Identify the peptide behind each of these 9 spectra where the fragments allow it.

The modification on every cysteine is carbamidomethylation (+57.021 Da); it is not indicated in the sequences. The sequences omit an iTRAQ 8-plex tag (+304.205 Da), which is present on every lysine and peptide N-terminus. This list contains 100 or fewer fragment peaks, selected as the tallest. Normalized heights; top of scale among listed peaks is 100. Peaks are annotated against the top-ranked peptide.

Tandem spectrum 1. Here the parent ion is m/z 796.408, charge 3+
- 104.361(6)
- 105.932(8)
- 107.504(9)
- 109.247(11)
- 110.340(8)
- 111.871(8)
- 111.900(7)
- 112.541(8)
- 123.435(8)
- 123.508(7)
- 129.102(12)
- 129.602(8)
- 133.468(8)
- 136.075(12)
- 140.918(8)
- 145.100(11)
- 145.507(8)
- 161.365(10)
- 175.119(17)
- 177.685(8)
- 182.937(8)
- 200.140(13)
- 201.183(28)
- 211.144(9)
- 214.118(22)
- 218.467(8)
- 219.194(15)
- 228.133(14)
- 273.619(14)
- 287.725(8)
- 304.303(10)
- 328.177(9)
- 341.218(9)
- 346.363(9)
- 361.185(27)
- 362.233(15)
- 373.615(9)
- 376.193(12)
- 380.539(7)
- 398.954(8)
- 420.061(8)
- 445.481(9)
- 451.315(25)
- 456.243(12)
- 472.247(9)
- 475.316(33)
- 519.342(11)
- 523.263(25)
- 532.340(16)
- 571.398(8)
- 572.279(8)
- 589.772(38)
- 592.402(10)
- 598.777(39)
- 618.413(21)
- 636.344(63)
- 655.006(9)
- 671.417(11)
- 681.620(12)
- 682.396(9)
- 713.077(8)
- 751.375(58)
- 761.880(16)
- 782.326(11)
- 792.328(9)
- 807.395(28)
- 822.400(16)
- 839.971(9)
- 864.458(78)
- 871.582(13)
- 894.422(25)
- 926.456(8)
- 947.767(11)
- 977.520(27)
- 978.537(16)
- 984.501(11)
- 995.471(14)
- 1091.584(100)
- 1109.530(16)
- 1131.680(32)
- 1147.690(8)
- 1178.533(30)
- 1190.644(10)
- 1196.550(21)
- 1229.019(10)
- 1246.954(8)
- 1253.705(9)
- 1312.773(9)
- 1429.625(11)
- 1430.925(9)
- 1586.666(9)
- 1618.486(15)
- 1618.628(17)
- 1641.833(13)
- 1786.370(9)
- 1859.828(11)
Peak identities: y1 +R = 175.119; y3 +SN = 376.193; y4 +F = 523.263; y5 +L = 636.344; y6 +D = 751.375; y7 +L = 864.458; y9 +NL = 1091.584; y10 +V = 1190.644; b1 +G = 362.233; b2 +I = 475.316; b3 +G = 532.340; b5 +CD = 807.395; b6 +S = 894.422; b7 +T = 995.471; b8 +N = 1109.530; b9 +S = 1196.550; b9-H2O = 1178.533; int(NLL) = 341.218; int(NLLD) = 456.243
Likeliest peptide: GIGCDSTNSVNLLDLFSNR picked at isotope +1 (prob. 99%)

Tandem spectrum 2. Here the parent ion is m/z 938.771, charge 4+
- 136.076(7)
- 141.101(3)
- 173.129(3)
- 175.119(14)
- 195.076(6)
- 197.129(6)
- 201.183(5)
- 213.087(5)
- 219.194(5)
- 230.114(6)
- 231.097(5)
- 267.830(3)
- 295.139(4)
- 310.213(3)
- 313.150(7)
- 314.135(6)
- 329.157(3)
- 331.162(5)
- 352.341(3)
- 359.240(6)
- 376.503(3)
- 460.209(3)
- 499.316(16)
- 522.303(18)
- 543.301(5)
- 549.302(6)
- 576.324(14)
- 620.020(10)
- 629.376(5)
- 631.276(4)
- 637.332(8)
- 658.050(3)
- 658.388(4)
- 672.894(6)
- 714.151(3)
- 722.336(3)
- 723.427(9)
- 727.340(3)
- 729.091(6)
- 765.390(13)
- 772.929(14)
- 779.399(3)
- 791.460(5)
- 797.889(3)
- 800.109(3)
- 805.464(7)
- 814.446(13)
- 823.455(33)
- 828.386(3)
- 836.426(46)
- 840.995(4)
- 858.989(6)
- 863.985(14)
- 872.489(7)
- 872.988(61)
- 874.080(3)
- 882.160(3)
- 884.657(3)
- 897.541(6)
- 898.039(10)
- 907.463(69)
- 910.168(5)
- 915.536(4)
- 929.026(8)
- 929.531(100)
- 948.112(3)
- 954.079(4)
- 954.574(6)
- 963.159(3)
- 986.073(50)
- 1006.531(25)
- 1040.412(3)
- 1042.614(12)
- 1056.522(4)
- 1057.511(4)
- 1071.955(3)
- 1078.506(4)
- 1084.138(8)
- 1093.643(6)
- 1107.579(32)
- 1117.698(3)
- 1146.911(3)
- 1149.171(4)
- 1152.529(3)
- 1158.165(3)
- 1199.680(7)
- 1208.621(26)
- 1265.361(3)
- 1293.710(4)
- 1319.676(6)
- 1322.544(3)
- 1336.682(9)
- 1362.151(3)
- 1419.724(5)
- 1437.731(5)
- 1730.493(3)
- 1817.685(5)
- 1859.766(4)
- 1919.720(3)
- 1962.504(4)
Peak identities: y1 +R = 175.119; y3 +AI = 359.240; y4 +Y = 522.303; y5 +D = 637.332; y6 +Q = 765.390; y7 +A = 836.426; y8 +A = 907.463; y9 +V = 1006.531; y10 +T = 1107.579; y11 +T = 1208.621; y12 +Q = 1336.682; y13 +T = 1437.731; b3++ +M[Oxidation]LK = 499.316; b5++ +PY = 629.376; b6++ +S = 672.894; b8++ +AE = 772.929; b9++ +T = 823.455; b10++ +V = 872.988; b11++ +L = 929.531; b12++ +L = 986.073; b13++ +L = 1042.614; y13-H2O = 1419.724; b9-H2O++ = 814.446; b10-H2O++ = 863.985; b14-H2O++ = 1084.138; b16-NH3++ = 1199.680; int(ET-H2O) = 213.087; int(TQ) = 230.114; int(ET) = 231.097; int(TQT-H2O) = 313.150; int(TQT) = 331.162; int(TETQ) = 460.209; imm Y = 136.076
Likeliest peptide: M[Oxidation]LKPYSAETVLLLTETQTTVAAQDYAIR picked at isotope +1 (prob. 99%)

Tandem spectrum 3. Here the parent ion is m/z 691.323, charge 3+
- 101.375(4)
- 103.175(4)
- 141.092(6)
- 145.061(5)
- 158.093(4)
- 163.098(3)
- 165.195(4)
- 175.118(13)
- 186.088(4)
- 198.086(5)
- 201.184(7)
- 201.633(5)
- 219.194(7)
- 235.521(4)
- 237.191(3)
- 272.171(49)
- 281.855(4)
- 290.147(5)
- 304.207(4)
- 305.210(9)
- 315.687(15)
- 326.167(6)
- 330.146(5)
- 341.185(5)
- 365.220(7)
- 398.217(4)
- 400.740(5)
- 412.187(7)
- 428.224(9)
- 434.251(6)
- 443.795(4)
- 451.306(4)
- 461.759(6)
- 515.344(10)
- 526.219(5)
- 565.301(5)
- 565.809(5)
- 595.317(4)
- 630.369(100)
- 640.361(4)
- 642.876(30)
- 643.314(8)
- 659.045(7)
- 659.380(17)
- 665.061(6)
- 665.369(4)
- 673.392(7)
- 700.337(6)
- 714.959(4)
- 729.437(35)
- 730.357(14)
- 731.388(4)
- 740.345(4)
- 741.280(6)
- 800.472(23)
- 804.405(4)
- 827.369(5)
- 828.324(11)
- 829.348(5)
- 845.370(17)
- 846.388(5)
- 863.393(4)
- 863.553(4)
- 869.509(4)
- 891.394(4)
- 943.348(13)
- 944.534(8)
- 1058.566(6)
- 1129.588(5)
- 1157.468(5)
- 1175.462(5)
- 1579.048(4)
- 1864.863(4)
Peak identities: y1 +R = 175.118; y2 +P = 272.171; y6 = 741.280; y7 +S = 828.324; y8 +D = 943.348; b2 +PL = 515.344; b3 +D = 630.369; b4 +V = 729.437; b5 +A = 800.472; b7 +SG = 944.534; b8 +N = 1058.566; b9 +A = 1129.588; y1-NH3 = 158.093; y3-H3PO4 = 341.185; y4-H3PO4 = 428.224; y6-H3PO4 = 643.314; y7-H3PO4 = 730.357; y8-H3PO4 = 845.370; b6-H2O = 869.509; int(SG) = 145.061; int(NA) = 186.088; intact tag = 305.210
Likeliest peptide: PLDVASGNADSSQSS[Phospho]PR (prob. 95%)

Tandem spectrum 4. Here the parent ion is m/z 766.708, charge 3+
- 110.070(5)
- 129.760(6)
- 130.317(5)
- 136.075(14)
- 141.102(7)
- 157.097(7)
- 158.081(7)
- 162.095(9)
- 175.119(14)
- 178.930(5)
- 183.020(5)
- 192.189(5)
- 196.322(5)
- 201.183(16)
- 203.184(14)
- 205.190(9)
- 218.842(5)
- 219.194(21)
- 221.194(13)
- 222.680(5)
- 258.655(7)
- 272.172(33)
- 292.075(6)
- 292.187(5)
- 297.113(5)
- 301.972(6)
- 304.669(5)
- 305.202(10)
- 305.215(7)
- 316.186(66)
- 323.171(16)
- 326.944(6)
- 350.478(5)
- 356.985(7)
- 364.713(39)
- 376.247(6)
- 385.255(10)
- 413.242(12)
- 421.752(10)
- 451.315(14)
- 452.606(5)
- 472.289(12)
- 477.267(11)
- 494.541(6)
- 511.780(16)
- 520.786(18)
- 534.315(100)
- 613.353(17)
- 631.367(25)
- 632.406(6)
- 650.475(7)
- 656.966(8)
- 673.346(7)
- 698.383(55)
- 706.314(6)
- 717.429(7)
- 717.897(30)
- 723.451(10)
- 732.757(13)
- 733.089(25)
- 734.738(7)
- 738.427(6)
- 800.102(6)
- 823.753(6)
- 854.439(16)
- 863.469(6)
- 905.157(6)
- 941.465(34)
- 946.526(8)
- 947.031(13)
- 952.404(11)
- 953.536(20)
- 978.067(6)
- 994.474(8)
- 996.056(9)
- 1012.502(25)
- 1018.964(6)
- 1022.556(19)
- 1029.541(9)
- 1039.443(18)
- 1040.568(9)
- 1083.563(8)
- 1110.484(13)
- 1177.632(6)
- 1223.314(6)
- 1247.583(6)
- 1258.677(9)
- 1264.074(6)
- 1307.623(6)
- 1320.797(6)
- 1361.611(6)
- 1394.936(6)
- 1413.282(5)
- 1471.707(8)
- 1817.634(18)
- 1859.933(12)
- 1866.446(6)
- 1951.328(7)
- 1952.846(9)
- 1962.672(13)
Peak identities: none made
Likeliest peptide: no peptide assigned

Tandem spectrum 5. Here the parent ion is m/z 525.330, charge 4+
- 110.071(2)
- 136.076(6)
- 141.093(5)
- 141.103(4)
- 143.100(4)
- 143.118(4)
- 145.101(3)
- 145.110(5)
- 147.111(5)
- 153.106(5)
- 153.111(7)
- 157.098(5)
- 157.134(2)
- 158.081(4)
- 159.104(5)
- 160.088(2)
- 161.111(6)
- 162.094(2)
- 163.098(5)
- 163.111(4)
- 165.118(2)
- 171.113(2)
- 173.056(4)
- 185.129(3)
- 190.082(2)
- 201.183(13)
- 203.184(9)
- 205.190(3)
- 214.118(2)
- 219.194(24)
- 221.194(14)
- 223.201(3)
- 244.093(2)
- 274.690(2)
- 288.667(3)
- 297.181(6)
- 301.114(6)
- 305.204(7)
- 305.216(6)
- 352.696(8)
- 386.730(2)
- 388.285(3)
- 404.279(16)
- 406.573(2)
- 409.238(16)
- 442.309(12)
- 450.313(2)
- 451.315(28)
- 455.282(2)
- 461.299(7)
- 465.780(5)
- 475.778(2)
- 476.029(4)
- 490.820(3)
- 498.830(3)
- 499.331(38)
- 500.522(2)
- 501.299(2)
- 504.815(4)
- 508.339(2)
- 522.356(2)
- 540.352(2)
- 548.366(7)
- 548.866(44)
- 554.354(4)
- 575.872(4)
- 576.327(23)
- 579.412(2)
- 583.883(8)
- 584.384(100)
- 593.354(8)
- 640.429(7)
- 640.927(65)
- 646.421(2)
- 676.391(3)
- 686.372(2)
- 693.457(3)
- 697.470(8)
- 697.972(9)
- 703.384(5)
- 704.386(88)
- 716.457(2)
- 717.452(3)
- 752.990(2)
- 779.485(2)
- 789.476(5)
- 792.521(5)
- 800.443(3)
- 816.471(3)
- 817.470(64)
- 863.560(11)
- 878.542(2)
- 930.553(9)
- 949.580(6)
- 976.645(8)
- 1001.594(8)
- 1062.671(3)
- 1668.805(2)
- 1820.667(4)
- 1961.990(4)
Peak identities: y1 +K = 451.315; y2++ +K = 442.309; y3++ +N = 499.331; y4++ +V = 548.866; y5++ +A = 584.384; y6++ +L = 640.927; y7++ +L = 697.470; b1 +V = 404.279; b2 +G = 461.299; b3 +D = 576.327; b4 +Q = 704.386; b5 +L = 817.470; b6 +L = 930.553; b7 +A = 1001.594; y3-NH3++ = 490.820; y4-NH3++ = 540.352; y5-NH3++ = 575.872; y8-NH3++ = 752.990; b4-H2O = 686.372; b5-NH3 = 800.443; a4 = 676.391; a5 = 789.476; int(AV-CO) = 143.118; int(LA-CO) = 157.134; int(AV) = 171.113; int(GD) = 173.056; int(LA) = 185.129; int(VN) = 214.118; int(DQ) = 244.093; int(GDQ) = 301.114; int(VNK) = 646.421; int(AVNK) = 717.452; intact tag = 305.216; y7++ M+1 = 697.972
Likeliest peptide: VGDQLLAVNKK picked at isotope +1 (prob. 99%)

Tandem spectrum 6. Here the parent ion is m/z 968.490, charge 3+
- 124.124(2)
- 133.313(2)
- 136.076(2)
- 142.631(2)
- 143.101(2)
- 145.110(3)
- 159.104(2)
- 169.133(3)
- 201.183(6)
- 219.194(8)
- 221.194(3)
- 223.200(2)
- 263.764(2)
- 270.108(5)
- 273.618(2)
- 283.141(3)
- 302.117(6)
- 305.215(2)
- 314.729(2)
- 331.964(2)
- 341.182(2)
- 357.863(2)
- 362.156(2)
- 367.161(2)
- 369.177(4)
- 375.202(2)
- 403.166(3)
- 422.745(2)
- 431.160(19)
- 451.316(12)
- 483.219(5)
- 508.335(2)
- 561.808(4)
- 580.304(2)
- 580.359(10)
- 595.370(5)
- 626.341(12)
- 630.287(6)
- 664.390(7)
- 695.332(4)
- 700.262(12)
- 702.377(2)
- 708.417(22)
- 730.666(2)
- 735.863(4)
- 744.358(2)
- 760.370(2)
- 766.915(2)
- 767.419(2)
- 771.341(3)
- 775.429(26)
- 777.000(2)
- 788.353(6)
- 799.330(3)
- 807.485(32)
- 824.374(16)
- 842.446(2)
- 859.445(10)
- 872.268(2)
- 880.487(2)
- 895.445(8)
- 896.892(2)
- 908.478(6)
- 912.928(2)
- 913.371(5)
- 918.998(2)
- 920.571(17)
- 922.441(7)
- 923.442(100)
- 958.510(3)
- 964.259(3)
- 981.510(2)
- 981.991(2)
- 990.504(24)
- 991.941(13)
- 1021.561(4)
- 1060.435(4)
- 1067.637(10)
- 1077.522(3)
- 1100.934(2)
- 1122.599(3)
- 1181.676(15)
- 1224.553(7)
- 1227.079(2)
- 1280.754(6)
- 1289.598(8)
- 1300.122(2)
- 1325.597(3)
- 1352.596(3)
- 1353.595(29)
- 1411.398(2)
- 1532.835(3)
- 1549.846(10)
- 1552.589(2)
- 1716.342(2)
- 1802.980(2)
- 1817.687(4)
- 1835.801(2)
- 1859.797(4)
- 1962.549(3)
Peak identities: y1 +K = 451.316; y2 +E = 580.359; y3 +Q = 708.417; y4 +V = 807.485; y5 +I = 920.571; y6 +F = 1067.637; y7 +N = 1181.676; y8 +V = 1280.754; y11 +PGD = 1549.846; y11++ = 775.429; y15++ = 990.504; b3 +GM[Oxidation]A = 580.304; b4 +D = 695.332; b5 +E = 824.374; b6 +V = 923.442; b8 +PG = 1077.522; b9 +M[Oxidation] = 1224.553; b10 +E = 1353.595; b15 = 1835.801; y11-NH3 = 1532.835; y11-NH3++ = 766.915; y15-CH4SO++ = 958.510; y15-NH3++ = 981.991; b5-CH4SO = 760.370; b6-CH4SO = 859.445; b10-CH4SO = 1289.598; a6 = 895.445; a10 = 1325.597; int(PGD) = 270.108; int(PGM[Oxidation]) = 302.117; int(PGDV) = 369.177; int(NFI) = 375.202; int(PGM[Oxidation]E) = 431.160; int(PGDVN) = 483.219; int(PGDVNF) = 630.287; intact tag = 305.215; y11-NH3++ M+1 = 767.419
Likeliest peptide: GM[Oxidation]ADEVPGM[Oxidation]EPGDVNFIVQEK picked at isotope +1 (prob. 95%)

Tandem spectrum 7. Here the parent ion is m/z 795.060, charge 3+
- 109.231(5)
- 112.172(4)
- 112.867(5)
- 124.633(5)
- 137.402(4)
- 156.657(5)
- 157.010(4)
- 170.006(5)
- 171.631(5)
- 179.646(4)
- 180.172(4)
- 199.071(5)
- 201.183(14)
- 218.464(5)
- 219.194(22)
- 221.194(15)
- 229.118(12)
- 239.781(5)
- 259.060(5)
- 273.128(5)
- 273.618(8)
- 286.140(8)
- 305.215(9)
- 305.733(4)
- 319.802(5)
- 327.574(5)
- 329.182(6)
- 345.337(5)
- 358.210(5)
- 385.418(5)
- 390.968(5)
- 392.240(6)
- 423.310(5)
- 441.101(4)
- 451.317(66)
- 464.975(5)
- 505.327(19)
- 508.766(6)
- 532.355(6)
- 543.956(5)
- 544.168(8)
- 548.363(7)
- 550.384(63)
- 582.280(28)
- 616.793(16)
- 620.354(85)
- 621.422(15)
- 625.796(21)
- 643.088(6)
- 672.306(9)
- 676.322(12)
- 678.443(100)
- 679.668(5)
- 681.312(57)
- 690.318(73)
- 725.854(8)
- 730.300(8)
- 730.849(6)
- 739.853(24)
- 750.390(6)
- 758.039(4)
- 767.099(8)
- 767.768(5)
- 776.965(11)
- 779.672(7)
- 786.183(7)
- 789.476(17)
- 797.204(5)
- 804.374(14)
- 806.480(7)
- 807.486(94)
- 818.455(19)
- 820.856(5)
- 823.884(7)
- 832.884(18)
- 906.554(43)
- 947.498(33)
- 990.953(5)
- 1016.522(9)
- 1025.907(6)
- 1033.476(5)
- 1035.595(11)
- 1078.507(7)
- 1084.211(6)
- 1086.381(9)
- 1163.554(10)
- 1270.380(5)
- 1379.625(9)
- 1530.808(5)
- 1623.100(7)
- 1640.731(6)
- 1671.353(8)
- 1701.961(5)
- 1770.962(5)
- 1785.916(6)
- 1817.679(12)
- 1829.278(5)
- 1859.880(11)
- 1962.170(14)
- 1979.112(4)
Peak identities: y1 +K = 451.317; y2 +V = 550.384; y3 +A = 621.422; y4 +G = 678.443; y5 +E = 807.486; y6 +V = 906.554; y7 +E = 1035.595; b1 +S = 392.240; b2 +L = 505.327; b3 +D = 620.354; b5 +PT = 818.455; b6 +E = 947.498; y5-H2O = 789.476; b7-H3PO4 = 1016.522; b8-H3PO4 = 1163.554; b10-H3PO4 = 1379.625; int(LD) = 229.118; int(VEG) = 286.140; intact tag = 305.215
Likeliest peptide: SLDPTES[Phospho]M[Oxidation]SEVEGAVK (prob. 98%)

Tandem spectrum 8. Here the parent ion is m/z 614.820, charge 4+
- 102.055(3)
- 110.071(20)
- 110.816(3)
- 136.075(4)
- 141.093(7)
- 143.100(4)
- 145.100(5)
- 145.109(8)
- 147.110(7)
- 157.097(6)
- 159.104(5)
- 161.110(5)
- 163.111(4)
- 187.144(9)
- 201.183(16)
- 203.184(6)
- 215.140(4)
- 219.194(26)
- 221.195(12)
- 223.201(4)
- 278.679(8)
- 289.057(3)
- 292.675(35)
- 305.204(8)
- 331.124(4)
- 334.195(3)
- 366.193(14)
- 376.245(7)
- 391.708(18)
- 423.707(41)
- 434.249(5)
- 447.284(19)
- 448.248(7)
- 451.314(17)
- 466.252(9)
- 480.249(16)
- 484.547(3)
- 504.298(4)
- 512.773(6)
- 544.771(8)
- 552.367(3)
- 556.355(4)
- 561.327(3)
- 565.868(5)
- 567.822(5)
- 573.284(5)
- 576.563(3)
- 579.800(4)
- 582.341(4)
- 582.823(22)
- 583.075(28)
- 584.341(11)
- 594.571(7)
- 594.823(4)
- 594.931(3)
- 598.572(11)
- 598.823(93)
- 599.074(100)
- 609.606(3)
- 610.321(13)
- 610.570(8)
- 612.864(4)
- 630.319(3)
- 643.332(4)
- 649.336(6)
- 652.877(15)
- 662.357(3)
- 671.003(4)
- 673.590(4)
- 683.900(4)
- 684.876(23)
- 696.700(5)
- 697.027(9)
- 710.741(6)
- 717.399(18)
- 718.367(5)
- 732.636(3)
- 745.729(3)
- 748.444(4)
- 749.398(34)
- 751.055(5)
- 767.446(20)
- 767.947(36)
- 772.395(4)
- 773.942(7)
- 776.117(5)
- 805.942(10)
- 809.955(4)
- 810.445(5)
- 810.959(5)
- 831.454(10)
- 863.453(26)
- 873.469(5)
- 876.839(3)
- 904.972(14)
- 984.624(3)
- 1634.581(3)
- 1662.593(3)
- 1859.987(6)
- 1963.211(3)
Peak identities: y1 +K = 451.314; y9++ = 684.876; y10++ +E = 749.398; y11++ +L = 805.942; y12++ +D = 863.453; b1 +A = 376.245; b2 +A = 447.284; b3 +H = 584.341; b3++ = 292.675; b4++ +M[Oxidation] = 366.193; b5++ +D = 423.707; b6++ +L = 480.249; b7++ +E = 544.771; b8++ +G = 573.284; y9-CH4SO++ = 652.877; y10-CH4SO++ = 717.399; y11-CH4SO++ = 773.942; y12-CH4SO++ = 831.454; a3 = 556.355; parent-CH4SO++++ = 598.823; parent-H2O++++ = 610.321; parent-NH3++++ = 610.570; imm E = 102.055; imm H = 110.071; parent-CH4SO++++ M+1 = 599.074
Likeliest peptide: AAHM[Oxidation]DLEGITM[Oxidation]DREVK (prob. 99%)

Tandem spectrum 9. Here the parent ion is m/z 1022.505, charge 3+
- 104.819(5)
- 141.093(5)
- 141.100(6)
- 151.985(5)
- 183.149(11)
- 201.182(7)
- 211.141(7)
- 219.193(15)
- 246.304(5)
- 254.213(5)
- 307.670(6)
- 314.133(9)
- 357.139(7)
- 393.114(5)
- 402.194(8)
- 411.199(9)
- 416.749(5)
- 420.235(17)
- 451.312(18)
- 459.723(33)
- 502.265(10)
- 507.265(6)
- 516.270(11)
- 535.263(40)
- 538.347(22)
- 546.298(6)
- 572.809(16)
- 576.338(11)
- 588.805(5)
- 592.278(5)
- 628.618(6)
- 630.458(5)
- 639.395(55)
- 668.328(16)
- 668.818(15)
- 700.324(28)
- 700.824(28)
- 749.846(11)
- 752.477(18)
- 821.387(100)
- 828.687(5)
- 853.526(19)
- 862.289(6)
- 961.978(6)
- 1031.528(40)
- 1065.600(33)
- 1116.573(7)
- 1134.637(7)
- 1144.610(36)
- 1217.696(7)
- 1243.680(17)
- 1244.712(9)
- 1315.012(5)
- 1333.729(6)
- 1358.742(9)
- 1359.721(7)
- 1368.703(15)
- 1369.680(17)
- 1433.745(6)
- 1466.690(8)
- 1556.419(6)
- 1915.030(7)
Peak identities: none made
Likeliest peptide: unidentified

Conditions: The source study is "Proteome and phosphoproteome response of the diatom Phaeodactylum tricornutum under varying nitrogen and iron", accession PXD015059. Sample species: Phaeodactylum tricornutum. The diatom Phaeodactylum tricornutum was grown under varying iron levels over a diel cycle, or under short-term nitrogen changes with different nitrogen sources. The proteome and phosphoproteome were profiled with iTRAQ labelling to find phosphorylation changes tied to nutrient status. MS used: LTQ Orbitrap Velos.